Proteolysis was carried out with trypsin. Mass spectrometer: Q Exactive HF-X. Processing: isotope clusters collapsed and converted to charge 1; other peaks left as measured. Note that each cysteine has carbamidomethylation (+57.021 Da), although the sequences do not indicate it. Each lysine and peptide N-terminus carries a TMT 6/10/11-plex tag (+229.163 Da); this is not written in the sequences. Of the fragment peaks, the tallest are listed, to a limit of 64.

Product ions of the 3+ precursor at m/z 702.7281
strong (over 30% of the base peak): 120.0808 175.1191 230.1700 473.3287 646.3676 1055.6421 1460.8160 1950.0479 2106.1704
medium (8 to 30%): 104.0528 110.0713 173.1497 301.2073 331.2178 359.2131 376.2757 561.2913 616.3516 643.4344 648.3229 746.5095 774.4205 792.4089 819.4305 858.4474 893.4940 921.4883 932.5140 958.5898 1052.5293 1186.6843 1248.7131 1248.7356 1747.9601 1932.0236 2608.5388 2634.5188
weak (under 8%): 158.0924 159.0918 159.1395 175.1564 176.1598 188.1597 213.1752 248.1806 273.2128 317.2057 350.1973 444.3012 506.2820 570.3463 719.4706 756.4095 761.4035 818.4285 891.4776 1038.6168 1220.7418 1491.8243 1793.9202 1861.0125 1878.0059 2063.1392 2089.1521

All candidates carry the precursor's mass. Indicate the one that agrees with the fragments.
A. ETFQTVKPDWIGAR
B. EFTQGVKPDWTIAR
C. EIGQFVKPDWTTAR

B fits best. Matched b and y ions per candidate: 4 for A, 10 for B and 4 for C.

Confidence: near certain, 99%
Explained peaks: 120.08 is imm F, 158.09 is y1-NH3, 159.09 is imm W, 175.12 is y1, 230.17 is whole tag, 331.22 is a1, 359.21 is b1, 506.28 is b2, 570.35 is int KPD, 646.37 is y5, 792.41 is b5, 858.45 is y7, 891.48 is b6, 1220.74 is a7, 1248.74 is b7, 1460.82 is b9, 1861.01 is b12, 2106.17 is parent